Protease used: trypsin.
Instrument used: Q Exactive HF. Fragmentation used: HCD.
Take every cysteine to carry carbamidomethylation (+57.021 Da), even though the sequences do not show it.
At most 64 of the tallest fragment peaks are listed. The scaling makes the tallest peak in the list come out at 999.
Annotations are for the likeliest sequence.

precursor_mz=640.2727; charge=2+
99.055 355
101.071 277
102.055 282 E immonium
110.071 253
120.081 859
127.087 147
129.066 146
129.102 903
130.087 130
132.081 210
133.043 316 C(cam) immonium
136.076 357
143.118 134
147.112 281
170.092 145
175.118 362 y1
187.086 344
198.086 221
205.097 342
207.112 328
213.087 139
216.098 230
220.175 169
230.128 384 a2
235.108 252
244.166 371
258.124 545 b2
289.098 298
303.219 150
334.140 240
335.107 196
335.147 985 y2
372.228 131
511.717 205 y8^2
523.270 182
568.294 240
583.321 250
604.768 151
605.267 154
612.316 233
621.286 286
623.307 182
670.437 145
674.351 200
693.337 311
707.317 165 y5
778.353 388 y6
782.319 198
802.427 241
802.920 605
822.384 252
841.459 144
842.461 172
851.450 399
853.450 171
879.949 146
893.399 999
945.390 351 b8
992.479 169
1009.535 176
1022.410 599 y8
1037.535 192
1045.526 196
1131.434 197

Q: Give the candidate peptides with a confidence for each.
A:
#1 AWEDAEKDCR	0.99

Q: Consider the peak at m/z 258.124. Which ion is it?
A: The signal at m/z 258.124 corresponds to b2, namely the first 2 residues (AW), charge 1+.

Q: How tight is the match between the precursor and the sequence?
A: Taking 640.2722 as the calculated m/z, the error equals +0.7 ppm.

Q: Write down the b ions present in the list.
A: b2 and b8.